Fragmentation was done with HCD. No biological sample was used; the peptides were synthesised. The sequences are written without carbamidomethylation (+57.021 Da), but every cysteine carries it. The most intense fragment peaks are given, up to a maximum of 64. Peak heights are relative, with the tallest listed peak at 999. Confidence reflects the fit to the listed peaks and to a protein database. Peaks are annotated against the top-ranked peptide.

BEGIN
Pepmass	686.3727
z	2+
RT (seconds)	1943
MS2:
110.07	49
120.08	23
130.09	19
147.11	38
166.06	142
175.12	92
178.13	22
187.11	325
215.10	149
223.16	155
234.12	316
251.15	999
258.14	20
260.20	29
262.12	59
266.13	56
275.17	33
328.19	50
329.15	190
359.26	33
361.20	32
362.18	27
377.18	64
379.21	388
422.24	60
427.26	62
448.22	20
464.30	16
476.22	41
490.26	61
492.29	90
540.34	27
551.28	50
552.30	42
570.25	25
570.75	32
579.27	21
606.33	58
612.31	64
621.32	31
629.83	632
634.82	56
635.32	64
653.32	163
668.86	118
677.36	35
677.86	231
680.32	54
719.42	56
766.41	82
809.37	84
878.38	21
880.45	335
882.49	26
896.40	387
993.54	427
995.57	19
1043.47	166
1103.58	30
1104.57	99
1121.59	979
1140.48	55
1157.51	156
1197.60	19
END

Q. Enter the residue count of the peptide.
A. 11 residues in total.

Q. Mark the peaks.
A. immonium H = 110.07; y1 = 175.12; a2 = 223.16; b2 = 251.15; int. HQ = 266.13; b3-H2O = 361.20; b3-NH3 = 362.18; y3 = 377.18; b3 = 379.21; a4 = 464.30; y4 = 490.26; b4 = 492.29; y9-H2O 2+ = 552.30; b5 = 606.33; y10-NH3 2+ = 621.32; y10 2+ = 629.83; y5 = 653.32; prec-H2O 2+ = 677.36; prec-NH3 2+ = 677.86; b6 = 719.42; y6 = 766.41; y7 = 880.45; b7 = 882.49; y8 = 993.54; b8 = 995.57; y9-H2O = 1103.58; y9-NH3 = 1104.57; y9 = 1121.59

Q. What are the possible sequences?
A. LHQINIYLSDR
Certainty: 0.99
Looks chimeric with: DVNFSEEEFQK/2 at m/z 686.31, with y1 = 147.11; b2 = 215.10; y2 = 275.17; b3 = 329.15; y3 = 422.24; b4 = 476.22; y4 = 551.28; y5 = 680.32; y6 = 809.37; y7 = 896.40; y8 = 1043.47; y9 = 1157.51